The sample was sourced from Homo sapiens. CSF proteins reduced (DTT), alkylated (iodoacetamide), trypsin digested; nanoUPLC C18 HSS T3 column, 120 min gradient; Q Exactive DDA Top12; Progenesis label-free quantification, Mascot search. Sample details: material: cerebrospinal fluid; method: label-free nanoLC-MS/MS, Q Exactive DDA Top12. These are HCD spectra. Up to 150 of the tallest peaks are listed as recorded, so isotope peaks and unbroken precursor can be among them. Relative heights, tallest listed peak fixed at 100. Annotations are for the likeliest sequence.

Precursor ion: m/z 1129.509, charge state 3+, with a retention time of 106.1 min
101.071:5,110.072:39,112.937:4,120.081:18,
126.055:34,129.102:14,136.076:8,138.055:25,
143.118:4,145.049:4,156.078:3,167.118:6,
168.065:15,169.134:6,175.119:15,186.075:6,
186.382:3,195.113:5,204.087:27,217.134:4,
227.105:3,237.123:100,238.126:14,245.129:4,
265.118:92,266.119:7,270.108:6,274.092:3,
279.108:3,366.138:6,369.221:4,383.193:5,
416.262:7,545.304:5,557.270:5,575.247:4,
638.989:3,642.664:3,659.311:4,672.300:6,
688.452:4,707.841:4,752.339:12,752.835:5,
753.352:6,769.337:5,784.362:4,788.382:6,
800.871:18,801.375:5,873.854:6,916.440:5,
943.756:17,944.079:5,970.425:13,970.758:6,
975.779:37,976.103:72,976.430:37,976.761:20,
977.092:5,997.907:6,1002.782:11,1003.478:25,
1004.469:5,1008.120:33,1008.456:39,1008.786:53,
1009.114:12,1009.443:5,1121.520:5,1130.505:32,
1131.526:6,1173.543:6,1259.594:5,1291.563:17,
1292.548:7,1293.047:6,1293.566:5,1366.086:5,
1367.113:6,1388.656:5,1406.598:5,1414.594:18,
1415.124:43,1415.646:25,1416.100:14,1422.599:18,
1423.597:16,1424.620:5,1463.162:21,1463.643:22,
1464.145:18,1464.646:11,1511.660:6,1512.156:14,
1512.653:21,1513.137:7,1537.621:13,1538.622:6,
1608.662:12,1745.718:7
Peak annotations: {"175.119": "y1", "416.262": "y3", "545.304": "y4", "788.382": "y6", "916.440": "y7", "1003.478": "y8", "1131.526": "y9", "1291.563": "y10", "1422.599": "y11", "1537.621": "y12", "1608.662": "y13", "1745.718": "y14", "1292.548": "y21++", "1366.086": "y22++", "1414.594": "y23++", "1463.162": "y24++", "1511.660": "y25++", "265.118": "b2", "557.270": "y9-H2O++", "237.123": "a2", "167.118": "int PP-CO", "195.113": "int PP", "217.134": "int PF-CO", "245.129": "int PF", "101.071": "imm Q", "110.072": "imm H", "120.081": "imm F", "136.076": "imm Y", "238.126": "a2 isotope", "266.119": "b2 isotope", "1293.047": "y21++ isotope", "1423.597": "y11 isotope", "1512.156": "y25++ isotope", "1512.653": "y25++ 2nd isotope", "1538.622": "y12 isotope"}
Call: TYVPPPFSQDLFTFHADMC[Carbamidomethyl]QSQNEELQR via the M+1 peak 0.55; TYVPPPFSQ[Deamidated]DLFTFHADMC[Carbamidomethyl]QSQNEELQR 0.35
Deamidation and a 13C precursor both add about 1 Da.
Species: Homo sapiens
Observed mass: 3385.505 Da (M+1 peak)